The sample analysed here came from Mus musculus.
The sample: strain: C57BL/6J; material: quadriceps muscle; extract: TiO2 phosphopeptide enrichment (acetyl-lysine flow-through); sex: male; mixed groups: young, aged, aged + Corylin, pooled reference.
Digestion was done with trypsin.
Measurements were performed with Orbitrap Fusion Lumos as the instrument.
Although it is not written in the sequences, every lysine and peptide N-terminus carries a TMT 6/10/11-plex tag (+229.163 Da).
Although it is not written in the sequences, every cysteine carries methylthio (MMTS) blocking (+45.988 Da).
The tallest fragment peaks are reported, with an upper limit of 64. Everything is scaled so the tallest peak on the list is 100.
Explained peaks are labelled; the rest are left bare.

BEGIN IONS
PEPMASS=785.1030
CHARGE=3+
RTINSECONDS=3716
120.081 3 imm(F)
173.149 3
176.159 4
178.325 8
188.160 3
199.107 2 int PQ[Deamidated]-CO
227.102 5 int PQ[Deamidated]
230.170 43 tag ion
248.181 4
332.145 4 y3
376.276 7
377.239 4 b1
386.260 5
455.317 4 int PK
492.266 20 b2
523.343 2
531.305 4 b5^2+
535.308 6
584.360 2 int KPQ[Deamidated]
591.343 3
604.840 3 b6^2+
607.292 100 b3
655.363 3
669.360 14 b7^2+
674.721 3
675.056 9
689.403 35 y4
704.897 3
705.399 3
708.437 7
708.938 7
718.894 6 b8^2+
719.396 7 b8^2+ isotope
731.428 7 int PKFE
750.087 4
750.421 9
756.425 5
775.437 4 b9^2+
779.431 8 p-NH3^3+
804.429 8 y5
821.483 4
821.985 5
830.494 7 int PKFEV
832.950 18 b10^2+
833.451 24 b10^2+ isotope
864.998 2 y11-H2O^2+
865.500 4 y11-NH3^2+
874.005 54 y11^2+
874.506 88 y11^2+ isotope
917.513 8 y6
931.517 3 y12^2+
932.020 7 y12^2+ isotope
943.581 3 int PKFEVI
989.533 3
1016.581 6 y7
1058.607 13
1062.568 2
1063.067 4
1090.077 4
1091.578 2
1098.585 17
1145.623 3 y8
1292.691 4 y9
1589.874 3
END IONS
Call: FDDPKFEVIDKPQ[Deamidated]S
Confidence: 95%
Other contenders: none
Elemental formula: C100[13C]12H172N19[15N]3O32; Calculated mass: 2352.2822 Da; Mass error: +2.1 ppm; Protein match: ATP synthase peripheral stalk subunit F6, mitochondrial (Atp5pf, P97450); Organism: Mus musculus; Residues whose order the peaks leave open: P4-K5, P12-S14